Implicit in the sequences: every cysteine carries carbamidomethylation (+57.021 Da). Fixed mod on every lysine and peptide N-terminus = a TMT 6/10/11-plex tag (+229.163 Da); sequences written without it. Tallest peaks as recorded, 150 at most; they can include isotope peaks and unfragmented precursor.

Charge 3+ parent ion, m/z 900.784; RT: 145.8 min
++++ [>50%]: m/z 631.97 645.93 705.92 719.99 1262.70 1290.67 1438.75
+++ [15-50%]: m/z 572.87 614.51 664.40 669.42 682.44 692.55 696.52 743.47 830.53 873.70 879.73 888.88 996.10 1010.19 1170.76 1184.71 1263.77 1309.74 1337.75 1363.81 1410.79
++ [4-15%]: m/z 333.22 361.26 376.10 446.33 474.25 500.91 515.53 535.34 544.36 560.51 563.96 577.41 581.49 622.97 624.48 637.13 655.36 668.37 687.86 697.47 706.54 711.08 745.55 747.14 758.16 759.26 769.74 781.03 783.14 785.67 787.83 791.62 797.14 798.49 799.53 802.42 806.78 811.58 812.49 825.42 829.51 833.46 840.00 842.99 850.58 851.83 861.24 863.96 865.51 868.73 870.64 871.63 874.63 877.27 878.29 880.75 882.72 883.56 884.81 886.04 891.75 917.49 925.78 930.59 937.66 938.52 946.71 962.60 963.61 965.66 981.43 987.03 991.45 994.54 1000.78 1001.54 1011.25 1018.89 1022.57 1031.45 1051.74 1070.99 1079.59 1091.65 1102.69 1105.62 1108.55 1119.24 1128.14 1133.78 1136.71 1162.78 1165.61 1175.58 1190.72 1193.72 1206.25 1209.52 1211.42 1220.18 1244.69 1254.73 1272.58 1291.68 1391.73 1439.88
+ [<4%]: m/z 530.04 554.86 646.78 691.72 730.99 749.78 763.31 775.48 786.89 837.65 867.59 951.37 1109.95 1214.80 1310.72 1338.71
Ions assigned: -
Best candidate: not identified
Neutral mass: 2699.330 Da

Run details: The sample material stems from Homo sapiens. Proteins were cut into peptides with trypsin. Fragmentation: CID; instrument: Orbitrap Fusion Lumos. Fragment masses are of low resolution, good to about 0.5 m/z.